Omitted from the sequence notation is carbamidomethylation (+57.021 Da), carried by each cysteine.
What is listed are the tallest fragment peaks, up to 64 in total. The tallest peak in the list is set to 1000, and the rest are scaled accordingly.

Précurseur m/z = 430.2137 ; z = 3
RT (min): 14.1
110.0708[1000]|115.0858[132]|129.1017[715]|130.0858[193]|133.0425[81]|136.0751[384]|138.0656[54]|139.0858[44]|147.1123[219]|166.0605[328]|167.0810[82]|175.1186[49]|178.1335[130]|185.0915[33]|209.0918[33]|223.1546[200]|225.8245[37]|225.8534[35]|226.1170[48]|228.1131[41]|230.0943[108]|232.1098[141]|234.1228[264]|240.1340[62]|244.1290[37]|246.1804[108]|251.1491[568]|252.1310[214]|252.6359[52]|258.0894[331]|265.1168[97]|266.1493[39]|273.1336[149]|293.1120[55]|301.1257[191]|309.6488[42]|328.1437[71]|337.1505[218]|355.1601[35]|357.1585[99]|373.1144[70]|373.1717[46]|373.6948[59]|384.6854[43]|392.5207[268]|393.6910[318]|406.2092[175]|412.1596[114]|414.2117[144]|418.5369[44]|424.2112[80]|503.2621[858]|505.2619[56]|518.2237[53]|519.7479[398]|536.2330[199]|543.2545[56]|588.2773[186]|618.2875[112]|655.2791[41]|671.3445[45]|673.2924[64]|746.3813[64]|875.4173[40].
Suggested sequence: LHYEKDPCVK
Confidence in the match: firm
Other contenders: nothing close
Modified residues: only the fixed ones | Calculated monoisotopic mass: 1287.6282 Da | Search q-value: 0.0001 | Protein match: Nuclear factor related to kappa-B-binding protein (NFRKB, Q6P4R8) | Stretches of unproven order: none
Labelled peaks:
110.0708[1000] (immonium H)|115.0858[132] (?)|129.1017[715] (y1-H2O)|130.0858[193] (y1-NH3)|133.0425[81] (immonium C(cam))|136.0751[384] (immonium Y)|138.0656[54] (?)|139.0858[44] (?)|147.1123[219] (y1)|166.0605[328] (?)|167.0810[82] (?)|175.1186[49] (?)|178.1335[130] (?)|185.0915[33] (?)|209.0918[33] (?)|223.1546[200] (a2)|225.8245[37] (?)|225.8534[35] (?)|226.1170[48] (?)|228.1131[41] (?)|230.0943[108] (internal PC-CO)|232.1098[141] (?)|234.1228[264] (?)|240.1340[62] (?)|244.1290[37] (internal KD)|246.1804[108] (y2)|251.1491[568] (b2)|252.1310[214] (?)|252.6359[52] (?)|258.0894[331] (internal PC)|265.1168[97] (internal YE-CO)|266.1493[39] (?)|273.1336[149] (internal HY-CO)|293.1120[55] (internal YE)|301.1257[191] (internal HY)|309.6488[42] (y5^2)|328.1437[71] (?)|337.1505[218] (?)|355.1601[35] (internal EKD-H2O)|357.1585[99] (internal PCV)|373.1144[70] (internal DPC)|373.1717[46] (internal EKD)|373.6948[59] (y6^2)|384.6854[43] (b6-H2O^2)|392.5207[268] (y9^3)|393.6910[318] (b6^2)|406.2092[175] (y3)|412.1596[114] (?)|414.2117[144] (b3)|418.5369[44] (?)|424.2112[80] (p-H2O^3)|503.2621[858] (y4)|505.2619[56] (?)|518.2237[53] (?)|519.7479[398] (y8^2)|536.2330[199] (internal YEKD)|543.2545[56] (b4)|588.2773[186] (y9^2)|618.2875[112] (y5)|655.2791[41] (?)|671.3445[45] (b5)|673.2924[64] (?)|746.3813[64] (y6)|875.4173[40] (y7).

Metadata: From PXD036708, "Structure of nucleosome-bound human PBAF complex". organism=Homo sapiens. Recorded for this sample: strain: Expi293F; material: purified recombinant PBAF complex bound to acetylated nucleosome; treatment: DSS cross-linking with ADP-BeF3. Enzyme: trypsin. Fragment spectra were generated by HCD and measured on Q Exactive.